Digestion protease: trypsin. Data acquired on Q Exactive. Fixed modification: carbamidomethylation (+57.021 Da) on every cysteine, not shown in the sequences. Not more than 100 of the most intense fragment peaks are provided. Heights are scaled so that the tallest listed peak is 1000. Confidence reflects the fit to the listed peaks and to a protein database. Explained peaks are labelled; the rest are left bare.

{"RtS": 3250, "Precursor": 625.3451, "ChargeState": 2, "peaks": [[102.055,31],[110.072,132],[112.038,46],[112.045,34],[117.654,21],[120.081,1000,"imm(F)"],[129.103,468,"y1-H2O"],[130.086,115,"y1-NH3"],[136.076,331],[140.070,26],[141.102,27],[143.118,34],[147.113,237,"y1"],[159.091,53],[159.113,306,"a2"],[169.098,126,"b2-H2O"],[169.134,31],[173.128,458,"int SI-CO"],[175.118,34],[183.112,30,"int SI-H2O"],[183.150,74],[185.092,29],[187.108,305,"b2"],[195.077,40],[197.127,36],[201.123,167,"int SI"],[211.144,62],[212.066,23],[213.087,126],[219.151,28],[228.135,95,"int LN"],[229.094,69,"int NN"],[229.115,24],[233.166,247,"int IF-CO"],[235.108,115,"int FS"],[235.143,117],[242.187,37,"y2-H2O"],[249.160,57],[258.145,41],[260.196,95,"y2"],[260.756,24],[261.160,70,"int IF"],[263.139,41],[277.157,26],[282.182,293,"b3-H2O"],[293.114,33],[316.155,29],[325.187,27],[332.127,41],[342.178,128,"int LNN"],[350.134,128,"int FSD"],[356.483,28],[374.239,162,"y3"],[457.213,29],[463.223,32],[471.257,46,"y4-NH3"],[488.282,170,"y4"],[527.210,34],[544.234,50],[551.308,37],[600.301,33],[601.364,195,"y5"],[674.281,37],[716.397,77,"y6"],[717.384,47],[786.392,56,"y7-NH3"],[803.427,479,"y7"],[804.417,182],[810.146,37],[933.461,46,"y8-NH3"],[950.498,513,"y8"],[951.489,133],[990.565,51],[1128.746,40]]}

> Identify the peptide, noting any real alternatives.
VSIFSDLNNLK (prob. 99%)

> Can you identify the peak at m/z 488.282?
mz=488.282; ion=y4; description=the last 4 residues (NNLK), charge 1+

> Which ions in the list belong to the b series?
b2.

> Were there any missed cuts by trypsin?
None were missed.